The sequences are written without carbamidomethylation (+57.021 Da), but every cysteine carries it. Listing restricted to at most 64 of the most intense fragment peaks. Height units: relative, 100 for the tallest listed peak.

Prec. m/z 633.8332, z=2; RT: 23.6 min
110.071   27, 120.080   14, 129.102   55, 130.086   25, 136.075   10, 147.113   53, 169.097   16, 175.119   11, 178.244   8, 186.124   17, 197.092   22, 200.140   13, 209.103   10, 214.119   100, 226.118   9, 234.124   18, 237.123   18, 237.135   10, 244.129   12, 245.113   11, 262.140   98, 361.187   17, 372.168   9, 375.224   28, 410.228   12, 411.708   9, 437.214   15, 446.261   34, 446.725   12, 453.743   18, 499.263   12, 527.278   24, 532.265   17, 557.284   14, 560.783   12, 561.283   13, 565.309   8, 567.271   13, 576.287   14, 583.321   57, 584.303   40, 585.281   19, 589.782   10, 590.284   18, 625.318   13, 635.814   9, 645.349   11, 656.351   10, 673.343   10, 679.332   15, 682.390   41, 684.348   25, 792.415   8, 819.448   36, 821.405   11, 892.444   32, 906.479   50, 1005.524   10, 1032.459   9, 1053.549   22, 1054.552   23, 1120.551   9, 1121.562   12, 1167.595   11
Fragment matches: y1 +K 147.113, y2 +D 262.140, y3 +I 375.224, y4 +A 446.261, y5 +H 583.321, y6 +V 682.390, y7 +H 819.448, y7²⁺ 410.228, y8 +S 906.479, y8²⁺ 453.743, y9 +F 1053.549, y9²⁺ 527.278, y10 +N 1167.595, y10²⁺ 584.303, b2 +VN 214.119, b3 +F 361.187, b5 +SH 585.281, b6 +V 684.348, b7 +H 821.405, b8 +A 892.444, b8²⁺ 446.725, b9 +I 1005.524, b10 +D 1120.551, b10²⁺ 560.783, y1-H2O 129.102, y1-NH3 130.086, y2-H2O 244.129, y2-NH3 245.113, y5-H2O 565.309, b2-NH3 197.092, b5-H2O 567.271, a2 186.124, a5 557.284, a6 656.351, precursor-NH3²⁺ 625.318, int HA 209.103, int HV 237.135, int FSH 372.168, int HAID 437.214, immonium H 110.071, immonium F 120.080, b10²⁺+i 561.283, y9+i 1054.552
Likeliest peptide: VNFSHVHAIDK, very high
Mass error: +0.1 ppm; Share of listed intensity explained: 81%; Cleavages seen: 10 of 10; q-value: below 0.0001

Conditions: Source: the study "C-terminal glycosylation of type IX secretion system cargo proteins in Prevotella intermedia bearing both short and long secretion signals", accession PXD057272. The sample originates from Prevotella intermedia ATCC 25611 = DSM 20706. The protease used was trypsin. Instrument = Orbitrap Fusion Lumos.